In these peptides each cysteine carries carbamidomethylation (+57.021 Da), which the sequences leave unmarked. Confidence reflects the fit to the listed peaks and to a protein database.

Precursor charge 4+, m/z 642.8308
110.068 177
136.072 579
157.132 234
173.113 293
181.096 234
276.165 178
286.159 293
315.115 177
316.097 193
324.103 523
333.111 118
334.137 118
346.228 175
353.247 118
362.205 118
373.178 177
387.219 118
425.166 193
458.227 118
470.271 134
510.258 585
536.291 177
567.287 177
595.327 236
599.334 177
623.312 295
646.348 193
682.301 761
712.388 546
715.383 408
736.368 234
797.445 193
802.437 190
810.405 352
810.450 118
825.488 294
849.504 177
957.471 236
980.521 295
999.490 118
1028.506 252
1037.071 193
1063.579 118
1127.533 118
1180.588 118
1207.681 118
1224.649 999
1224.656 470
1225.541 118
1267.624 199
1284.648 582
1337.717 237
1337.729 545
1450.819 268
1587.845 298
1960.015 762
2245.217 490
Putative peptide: YCTAISGDLHILPVAFKGDSFTR - high
Calculated mass: 2567.2842 Da | Error: +3.8 ppm | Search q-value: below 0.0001 | Protein's organism: Mus musculus | Observed mass: 2567.294 Da
Annotation: 276.165: y2; 510.258: y4; 810.405: y7; 957.471: y8; 1028.506: y9; 1224.649: y11; 1337.717: y12; 1450.819: y13; 1587.845: y14; 1960.015: y18; 980.521: y18++; 1037.071: y19++; 715.383: y20+++; 2245.217: y21; 324.103: b2; 1063.579: y20-H2O++; 1284.648: p++; 110.068: H immonium

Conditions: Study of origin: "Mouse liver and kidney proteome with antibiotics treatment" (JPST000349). Source organism: Mus musculus. Proteolysis was carried out with trypsin. Data acquired on TripleTOF 5600.